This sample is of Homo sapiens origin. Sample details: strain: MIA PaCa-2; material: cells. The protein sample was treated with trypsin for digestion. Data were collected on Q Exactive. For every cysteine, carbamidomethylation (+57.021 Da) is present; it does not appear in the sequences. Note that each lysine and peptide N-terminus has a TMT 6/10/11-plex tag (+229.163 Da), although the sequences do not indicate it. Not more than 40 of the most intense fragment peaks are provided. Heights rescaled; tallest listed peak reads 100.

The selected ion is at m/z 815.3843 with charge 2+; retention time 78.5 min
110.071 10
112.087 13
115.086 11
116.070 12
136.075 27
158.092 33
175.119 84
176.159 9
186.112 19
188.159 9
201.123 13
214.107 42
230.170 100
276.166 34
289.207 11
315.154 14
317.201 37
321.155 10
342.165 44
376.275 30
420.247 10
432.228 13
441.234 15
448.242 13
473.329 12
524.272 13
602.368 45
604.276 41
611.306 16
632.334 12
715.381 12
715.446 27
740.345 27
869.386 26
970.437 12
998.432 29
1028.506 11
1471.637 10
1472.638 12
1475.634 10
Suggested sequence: SMYEEEINETR (0.99)
Modified residues: only the fixed ones | Elemental formula: C65[13C]4H109N16[15N]O26S | Theoretical neutral mass: 1628.7555 Da | Precursor mass error: -0.9 ppm | Matched intensity: 52% | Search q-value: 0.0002 | Protein match: Lamin-B1 (LMNB1, P20700) | Measured neutral mass: 1628.754 Da | Residues the ladder does not order: I7-E9
Fragment matches:
110.071 10 ?
112.087 13 immonium R-NH3
115.086 11 ?
116.070 12 ?
136.075 27 immonium Y
158.092 33 y1-NH3
175.119 84 y1
176.159 9 ?
186.112 19 ?
188.159 9 ?
201.123 13 ?
214.107 42 ?
230.170 100 tag ion
276.166 34 y2
289.207 11 a1
315.154 14 ?
317.201 37 b1
321.155 10 ?
342.165 44 ?
376.275 30 ?
420.247 10 a2
432.228 13 ?
441.234 15 ?
448.242 13 b2
473.329 12 ?
524.272 13 ?
602.368 45 ?
604.276 41 ?
611.306 16 b3
632.334 12 y5
715.381 12 ?
715.446 27 ?
740.345 27 b4
869.386 26 b5
970.437 12 a6
998.432 29 b6
1028.506 11 ?
1471.637 10 ?
1472.638 12 ?
1475.634 10 ?